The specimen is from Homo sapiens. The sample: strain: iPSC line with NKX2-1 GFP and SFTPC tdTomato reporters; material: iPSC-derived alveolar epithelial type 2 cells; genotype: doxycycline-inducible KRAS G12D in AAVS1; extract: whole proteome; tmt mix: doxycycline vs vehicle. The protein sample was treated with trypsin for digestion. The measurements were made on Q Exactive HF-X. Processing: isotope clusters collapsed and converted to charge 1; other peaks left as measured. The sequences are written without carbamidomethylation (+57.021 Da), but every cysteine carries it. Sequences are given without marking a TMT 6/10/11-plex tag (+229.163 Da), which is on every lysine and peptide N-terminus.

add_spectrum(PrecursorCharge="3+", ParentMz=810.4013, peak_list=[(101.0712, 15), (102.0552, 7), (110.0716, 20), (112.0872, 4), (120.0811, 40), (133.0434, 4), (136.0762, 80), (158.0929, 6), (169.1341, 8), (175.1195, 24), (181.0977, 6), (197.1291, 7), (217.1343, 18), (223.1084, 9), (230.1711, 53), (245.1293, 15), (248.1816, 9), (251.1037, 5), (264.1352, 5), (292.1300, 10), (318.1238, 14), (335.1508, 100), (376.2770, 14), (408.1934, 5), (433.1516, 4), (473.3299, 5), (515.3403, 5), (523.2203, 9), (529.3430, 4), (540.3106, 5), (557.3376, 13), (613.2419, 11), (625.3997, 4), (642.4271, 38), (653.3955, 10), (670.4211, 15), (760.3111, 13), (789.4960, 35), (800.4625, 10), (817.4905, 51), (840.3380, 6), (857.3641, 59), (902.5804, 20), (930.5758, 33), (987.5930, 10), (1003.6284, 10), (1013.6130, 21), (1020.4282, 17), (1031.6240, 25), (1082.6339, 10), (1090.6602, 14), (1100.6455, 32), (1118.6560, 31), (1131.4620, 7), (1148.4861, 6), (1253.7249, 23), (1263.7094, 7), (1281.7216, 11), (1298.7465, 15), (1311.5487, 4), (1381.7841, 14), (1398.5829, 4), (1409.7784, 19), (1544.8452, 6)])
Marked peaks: 175.12 y1, 335.15 y2, 613.24 y4, 760.31 y5, 857.36 y6, 1020.43 y7, 1148.49 y8, 1311.55 y9, 1398.58 y10, 557.34 b3, 670.42 b4, 817.49 b5, 930.58 b6, 1031.62 b7, 1118.66 b8, 1281.72 b9, 1409.78 b10, 158.09 y1-NH3, 318.12 y2-NH3, 433.15 y3-NH3, 840.34 y6-NH3, 1131.46 y8-NH3, 540.31 b3-NH3, 653.40 b4-NH3, 800.46 b5-NH3, 1013.61 b7-H2O, 1100.65 b8-H2O, 1263.71 b9-H2O, 529.34 a3, 642.43 a4, 789.50 a5, 902.58 a6, 1003.63 a7, 1090.66 a8, 1253.72 a9, 1381.78 a10, 217.13 internal-PF-CO, 223.11 internal-SY-CO, 245.13 internal-PF, 251.10 internal-SY, 264.14 internal-YQ-CO, 292.13 internal-YQ, 408.19 internal-YPF, 523.22 internal-PFYD, 101.07 Q immonium, 112.09 R-NH3 immonium, 120.08 F immonium, 133.04 C(cam) immonium, 136.08 Y immonium, 230.17 intact tag
Best candidate: RGNIFLTSYQYPFYDCR
Confidence: 0.99
Mods: only the fixed ones
Elemental formula: C109[13C]4H162N27[15N]O30S
Calculated monoisotopic mass: 2428.1837 Da
Mass error: -0.7 ppm
Share of listed intensity explained: 89%
Bond coverage: 13 of 16
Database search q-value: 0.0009
Protein: Plexin-B2 (PLXNB2, O15031)
Position in protein: 600-616
Organism: Homo sapiens
Residues whose order the peaks leave open: R1-N3, Y14-D15